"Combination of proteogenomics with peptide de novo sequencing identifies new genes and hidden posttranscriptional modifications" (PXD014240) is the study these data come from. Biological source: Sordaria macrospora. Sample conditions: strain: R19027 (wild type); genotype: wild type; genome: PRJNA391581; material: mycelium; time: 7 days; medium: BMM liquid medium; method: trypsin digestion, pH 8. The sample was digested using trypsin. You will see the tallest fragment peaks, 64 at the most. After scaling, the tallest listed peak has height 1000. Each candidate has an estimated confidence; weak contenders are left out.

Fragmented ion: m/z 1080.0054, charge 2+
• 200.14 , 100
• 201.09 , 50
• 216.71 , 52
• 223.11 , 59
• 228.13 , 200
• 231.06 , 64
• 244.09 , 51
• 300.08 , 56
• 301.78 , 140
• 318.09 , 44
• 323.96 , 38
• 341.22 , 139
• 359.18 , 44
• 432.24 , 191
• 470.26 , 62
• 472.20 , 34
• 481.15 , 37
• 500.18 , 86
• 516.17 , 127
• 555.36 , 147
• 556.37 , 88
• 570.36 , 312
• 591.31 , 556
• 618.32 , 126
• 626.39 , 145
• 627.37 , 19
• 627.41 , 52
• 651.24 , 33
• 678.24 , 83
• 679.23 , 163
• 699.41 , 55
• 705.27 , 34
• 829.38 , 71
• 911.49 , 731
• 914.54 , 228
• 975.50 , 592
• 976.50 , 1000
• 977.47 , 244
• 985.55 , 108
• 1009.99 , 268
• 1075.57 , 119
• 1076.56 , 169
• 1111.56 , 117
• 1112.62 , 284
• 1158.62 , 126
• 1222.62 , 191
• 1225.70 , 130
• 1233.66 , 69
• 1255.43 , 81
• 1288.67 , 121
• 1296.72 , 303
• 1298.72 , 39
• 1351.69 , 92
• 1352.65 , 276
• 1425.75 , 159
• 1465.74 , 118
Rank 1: DDSYNTLEFVPM(ox)LWGIDK
Match probability: 90%
Formula: C98H143N21O32S
Monoisotopic mass: 2157.9929 Da
Precursor error: +1.6 ppm
Share of listed intensity explained: 21%
Backbone bonds with an ion: 6 of 17
Stretches of unproven order: N5-V10, P11-L13, G15-K18
Ions assigned: 231.06 b2, 300.08 b3-H2O, 318.09 b3, 432.24 y4, 481.15 b4, 618.32 y5, 678.24 b6-H2O, 911.49 y8-CH4SO, 975.50 y8